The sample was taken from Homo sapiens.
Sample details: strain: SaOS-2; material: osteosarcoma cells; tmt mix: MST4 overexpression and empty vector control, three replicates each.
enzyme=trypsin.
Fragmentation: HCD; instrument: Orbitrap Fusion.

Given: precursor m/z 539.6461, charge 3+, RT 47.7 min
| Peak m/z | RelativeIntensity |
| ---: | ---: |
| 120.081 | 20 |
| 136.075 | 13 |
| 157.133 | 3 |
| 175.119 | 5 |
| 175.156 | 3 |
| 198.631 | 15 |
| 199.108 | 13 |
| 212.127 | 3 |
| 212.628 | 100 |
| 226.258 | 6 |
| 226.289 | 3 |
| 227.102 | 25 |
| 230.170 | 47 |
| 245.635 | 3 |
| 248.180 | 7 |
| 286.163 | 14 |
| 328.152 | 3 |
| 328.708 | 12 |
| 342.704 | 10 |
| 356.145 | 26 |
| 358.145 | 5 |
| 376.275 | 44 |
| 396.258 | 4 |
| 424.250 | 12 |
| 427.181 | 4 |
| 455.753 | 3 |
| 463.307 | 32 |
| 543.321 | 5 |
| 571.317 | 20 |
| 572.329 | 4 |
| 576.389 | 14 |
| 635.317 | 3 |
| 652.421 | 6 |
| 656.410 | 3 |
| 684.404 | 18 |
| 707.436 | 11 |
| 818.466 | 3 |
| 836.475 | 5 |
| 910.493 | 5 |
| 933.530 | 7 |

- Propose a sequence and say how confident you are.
  [+229.1629]-H[+57.0215]FLPEMLSK[+229.1629]
Est. probability: 90%

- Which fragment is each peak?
  212.63 = b1^2, 230.17 = tag ion, 376.28 = y1, 463.31 = y2, 227.10 = PE internal, 571.32 = b2, 120.08 = Imm-F, 684.40 = b3, 576.39 = y3, 286.16 = b2^2, 199.11 = PE-CO internal, 424.25 = b1, 707.44 = y4, 342.70 = b3^2, 933.53 = y6, 358.15 = PEM internal, 910.49 = b5, 543.32 = a2, 836.48 = y5, 396.26 = a1, 455.75 = b5^2, 656.41 = a3, 818.47 = y5-H2O

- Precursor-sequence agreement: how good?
  Taking 539.6460 as the calculated m/z, the error equals +0.2 ppm.

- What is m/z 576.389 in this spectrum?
  That's y3 at m/z 576.389, in other words the last 3 residues (LSK), charge 1+.